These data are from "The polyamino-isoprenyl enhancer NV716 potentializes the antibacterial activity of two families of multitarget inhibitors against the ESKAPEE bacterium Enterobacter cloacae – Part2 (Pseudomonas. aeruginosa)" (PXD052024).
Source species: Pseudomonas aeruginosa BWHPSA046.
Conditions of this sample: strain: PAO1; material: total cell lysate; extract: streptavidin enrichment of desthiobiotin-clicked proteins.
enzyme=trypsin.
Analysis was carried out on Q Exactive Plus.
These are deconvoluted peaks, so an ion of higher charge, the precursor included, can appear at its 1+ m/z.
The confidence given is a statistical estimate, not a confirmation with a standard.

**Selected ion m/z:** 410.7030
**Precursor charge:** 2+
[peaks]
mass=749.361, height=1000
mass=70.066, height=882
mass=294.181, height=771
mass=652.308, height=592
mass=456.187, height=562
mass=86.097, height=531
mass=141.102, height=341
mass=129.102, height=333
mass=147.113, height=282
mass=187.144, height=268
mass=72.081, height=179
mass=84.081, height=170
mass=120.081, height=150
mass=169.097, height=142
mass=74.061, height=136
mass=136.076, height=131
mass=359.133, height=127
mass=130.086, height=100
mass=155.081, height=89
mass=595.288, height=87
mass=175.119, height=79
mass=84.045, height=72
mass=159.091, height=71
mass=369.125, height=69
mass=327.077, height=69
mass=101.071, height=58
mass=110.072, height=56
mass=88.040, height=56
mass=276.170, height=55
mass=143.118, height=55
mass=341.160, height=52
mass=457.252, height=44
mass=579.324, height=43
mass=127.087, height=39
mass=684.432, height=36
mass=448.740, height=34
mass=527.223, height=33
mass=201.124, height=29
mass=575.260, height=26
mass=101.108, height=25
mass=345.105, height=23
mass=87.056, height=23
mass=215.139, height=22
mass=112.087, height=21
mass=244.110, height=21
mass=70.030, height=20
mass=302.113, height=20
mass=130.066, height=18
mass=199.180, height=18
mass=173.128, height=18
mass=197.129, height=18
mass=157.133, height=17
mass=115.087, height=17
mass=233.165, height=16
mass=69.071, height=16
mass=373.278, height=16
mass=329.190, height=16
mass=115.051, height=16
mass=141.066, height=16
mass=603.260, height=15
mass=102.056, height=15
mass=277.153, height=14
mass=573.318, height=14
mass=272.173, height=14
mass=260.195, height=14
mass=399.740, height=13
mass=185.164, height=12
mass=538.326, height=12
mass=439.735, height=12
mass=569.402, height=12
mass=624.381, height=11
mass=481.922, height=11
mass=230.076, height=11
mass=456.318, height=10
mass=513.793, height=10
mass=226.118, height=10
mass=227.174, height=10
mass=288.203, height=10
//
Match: APGWDFK, 0.95
PTMs: none; Precursor error: -0.1 ppm; Backbone bonds with an ion: 5 of 6; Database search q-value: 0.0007; From protein: Bifunctional purine biosynthesis protein PurH (purH, Q9HUV9); Location: 380-386
Ion assignments:
mz,ion
70.066,imm P
84.081,imm K-NH3
88.040,imm D
101.108,imm K
120.081,imm F
127.087,internal-PG-CO
129.102,y1-H2O
130.086,y1-NH3
141.102,a2
147.113,y1
155.081,internal-PG
159.091,imm W
169.097,b2
226.118,b3
244.110,internal-GW
276.170,y2-H2O
277.153,y2-NH3
294.181,y2
302.113,internal-WD
341.160,internal-PGW
359.133,internal-GWD
456.187,internal-PGWD
527.223,b5
595.288,y4
652.308,y5
749.361,y6